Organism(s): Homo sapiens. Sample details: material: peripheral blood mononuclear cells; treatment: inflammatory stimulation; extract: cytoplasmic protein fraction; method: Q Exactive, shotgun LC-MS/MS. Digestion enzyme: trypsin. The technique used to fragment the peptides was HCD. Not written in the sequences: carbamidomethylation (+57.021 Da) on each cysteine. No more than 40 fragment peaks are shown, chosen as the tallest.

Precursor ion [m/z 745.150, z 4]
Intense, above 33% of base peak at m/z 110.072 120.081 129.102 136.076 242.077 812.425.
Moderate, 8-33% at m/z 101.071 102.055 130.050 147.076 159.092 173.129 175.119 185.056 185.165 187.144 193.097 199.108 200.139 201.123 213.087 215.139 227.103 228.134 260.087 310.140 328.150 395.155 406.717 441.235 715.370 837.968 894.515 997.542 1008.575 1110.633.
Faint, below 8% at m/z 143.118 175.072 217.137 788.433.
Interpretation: DSGYPETLVNLIVLSQHLGKPPEVTNR at M+1 0.65; DSGYPETLVN[Deamidated]LIVLSQHLGKPPEVTNR 0.20
The extra dalton could be deamidation or an isotope peak.
Measured neutral mass: 2976.571 Da (M+1 peak)
Peaks accounted for (top candidate): 175.119 y1, 715.370 y6, 812.425 y7, 406.717 y7^2, 997.542 y9, 1110.633 y10, 788.433 y14^2, 837.968 y15^2, 894.515 y16^2, 260.087 b3, 185.056 b2-H2O, 242.077 b3-H2O, 175.072 a2, 173.129 internal LS-CO, 187.144 internal TL-CO, 199.108 internal PE-CO, 200.139 internal NL-CO, 201.123 internal LS, 215.139 internal TL, 227.103 internal PE, 228.134 internal NL, 310.140 internal PET-H2O, 328.150 internal PET, 441.235 internal PETL, 101.071 imm. Q, 102.055 imm. E, 110.072 imm. H, 136.076 imm. Y